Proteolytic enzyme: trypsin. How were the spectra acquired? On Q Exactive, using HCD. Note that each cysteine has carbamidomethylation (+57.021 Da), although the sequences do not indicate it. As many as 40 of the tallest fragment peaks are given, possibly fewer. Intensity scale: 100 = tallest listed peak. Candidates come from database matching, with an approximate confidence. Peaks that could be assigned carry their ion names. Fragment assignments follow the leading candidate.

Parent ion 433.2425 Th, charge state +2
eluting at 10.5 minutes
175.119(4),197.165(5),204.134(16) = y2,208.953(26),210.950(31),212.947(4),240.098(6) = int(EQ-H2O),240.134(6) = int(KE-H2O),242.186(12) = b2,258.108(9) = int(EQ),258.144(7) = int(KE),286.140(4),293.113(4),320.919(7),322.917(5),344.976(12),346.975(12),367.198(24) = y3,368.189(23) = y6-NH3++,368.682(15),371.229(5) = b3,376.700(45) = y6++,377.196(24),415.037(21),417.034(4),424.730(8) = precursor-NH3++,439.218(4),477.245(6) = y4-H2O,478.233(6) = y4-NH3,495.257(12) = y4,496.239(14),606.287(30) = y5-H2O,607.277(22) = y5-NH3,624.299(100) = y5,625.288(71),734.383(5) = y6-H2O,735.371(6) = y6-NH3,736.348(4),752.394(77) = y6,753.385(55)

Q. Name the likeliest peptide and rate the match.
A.
* IKEQYGK 0.99

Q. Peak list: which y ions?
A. y2, y3, y4, y5 and y6.

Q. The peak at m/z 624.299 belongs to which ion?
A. The identity of the m/z 624.299 peak is y5: the last 5 residues (EQYGK), charge 1+.

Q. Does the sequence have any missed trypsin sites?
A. 1 missed, following K2.